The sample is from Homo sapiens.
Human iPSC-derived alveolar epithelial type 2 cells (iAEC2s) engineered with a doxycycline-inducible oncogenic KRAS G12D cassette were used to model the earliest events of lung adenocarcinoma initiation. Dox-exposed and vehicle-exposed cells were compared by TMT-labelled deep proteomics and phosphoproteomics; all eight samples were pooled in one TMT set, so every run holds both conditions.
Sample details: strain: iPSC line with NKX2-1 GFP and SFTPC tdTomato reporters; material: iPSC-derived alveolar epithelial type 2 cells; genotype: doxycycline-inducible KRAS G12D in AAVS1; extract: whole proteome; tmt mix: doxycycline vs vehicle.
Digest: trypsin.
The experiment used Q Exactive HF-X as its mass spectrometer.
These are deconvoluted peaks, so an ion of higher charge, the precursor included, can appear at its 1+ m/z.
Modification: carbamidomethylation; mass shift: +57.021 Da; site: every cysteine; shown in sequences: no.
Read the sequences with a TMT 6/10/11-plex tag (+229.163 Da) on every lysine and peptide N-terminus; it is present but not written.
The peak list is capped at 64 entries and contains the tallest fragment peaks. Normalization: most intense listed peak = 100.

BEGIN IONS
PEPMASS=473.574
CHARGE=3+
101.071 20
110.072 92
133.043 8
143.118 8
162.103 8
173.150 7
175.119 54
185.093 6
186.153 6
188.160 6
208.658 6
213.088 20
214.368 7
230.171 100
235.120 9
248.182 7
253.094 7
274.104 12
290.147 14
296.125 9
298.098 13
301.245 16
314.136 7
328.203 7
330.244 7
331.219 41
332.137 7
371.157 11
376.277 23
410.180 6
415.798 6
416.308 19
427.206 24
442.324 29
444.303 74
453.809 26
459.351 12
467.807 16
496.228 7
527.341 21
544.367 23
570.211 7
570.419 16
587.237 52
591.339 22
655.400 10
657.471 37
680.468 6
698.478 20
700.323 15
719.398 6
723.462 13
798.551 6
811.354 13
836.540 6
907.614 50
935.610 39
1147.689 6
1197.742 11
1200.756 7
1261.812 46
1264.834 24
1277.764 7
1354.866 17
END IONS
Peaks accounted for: imm. Q at 101.07, imm. H at 110.07, imm. C(cam) at 133.04, y1 at 175.12, tag ion at 230.17, y2 at 290.15, b1 at 331.22, y3-NH3 at 410.18, a2 at 416.31, y3 at 427.21, b2 at 444.30, b3-CH4SO at 527.34, y4-NH3 at 570.21, y4 at 587.24, b3 at 591.34, b4-CH4SO at 655.40, y5 at 700.32, b4 at 719.40, y6-NH3 at 811.35
Peptide call: TIM(+15.99)QLCHDR - firm, 99%
Mods: oxidation on M3 | Matched intensity: 48% | Backbone bonds with an ion: 8 of 8 | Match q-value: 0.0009 | Protein: DNA-directed RNA polymerases I, II, and III subunit RPABC1 (POLR2E, P19388) | Location: 16-24 | Neutral mass: 1417.700 Da